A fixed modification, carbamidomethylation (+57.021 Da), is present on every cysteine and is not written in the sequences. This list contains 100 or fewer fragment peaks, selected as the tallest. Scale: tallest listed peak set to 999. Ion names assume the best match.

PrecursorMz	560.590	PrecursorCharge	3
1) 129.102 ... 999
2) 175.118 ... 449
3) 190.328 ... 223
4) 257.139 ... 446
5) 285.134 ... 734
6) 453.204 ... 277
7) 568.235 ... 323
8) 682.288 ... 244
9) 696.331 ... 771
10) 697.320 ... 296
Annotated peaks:
mz,ion
175.118,y1 +R
453.204,y3 +YD
568.235,y4 +D
696.331,y5 +K
285.134,b2 +HF
682.288,b6-H2O
257.139,a2
First choice: HFKDGDFHKDYDR - 90%
Calculated monoisotopic mass: 1678.7488 Da
Explained intensity: 68%
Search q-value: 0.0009
Organism: Aedes aegypti

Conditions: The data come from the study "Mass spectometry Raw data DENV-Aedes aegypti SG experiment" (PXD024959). Organisms in this study: Aedes aegypti and Dengue virus. The sample was digested using trypsin.